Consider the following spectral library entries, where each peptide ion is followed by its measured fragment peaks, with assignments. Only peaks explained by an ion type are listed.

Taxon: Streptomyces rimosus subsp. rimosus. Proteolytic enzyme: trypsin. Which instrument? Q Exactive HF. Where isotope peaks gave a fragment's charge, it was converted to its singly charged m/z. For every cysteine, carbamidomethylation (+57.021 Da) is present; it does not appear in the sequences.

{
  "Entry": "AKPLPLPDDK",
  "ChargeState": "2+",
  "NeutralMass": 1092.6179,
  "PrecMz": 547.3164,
  "ms2": {"129.10": [999, "y1-H2O"],"684.36": [359, "y6"],"474.22": [264, "y4"],"86.10": [185, "immonium L/I"],"84.08": [131, "immonium K-NH3"],"894.49": [123, "y8"],"200.14": [80, "b2"],"262.14": [76, "y2"],"147.11": [71, "y1"],"130.09": [37, "y1-NH3"],"797.44": [32, "y7"],"308.20": [31, "internal PLP"],"328.12": [25, "internal PDD"],"183.11": [24, "b2-NH3"]}
}
How sure: 99%

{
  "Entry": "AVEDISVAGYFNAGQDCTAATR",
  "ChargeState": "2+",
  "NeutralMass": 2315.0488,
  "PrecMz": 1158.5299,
  "ms2": {"1602.70": [999, "y15"],"1531.66": [967, "y14"],"1788.80": [502, "y17"],"1311.58": [455, "y12"],"1164.51": [270, "y11"],"979.43": [261, "y9"],"415.18": [245, "b4"],"1474.64": [244, "y13"],"1701.77": [222, "y16"],"679.32": [221, "y6"],"1050.47": [172, "y10"],"171.11": [134, "b2"],"597.29": [95, "b6-H2O"],"175.12": [93, "y1"],"794.35": [82, "y7"],"615.30": [80, "b6"],"500.28": [79, "a5"],"344.15": [70, "internal VED"],"300.16": [70, "b3"],"528.27": [63, "b5"],"240.14": [61, "internal SVA-H2O"],"347.20": [57, "y3"],"1770.81": [56, "y17-H2O"],"276.17": [56, "y2"],"1585.68": [53, "y15-NH3"],"696.36": [52, "b7-H2O"],"418.24": [46, "y4"],"245.08": [44, "internal ED"],"1514.65": [43, "y14-NH3"],"229.12": [41, "internal VE"],"519.29": [40, "y5"],"358.16": [38, "internal EDI"],"201.12": [34, "internal IS"],"258.15": [33, "internal SVA"],"922.40": [32, "y8"],"340.15": [30, "internal EDI-H2O"]}
}
How sure: 99%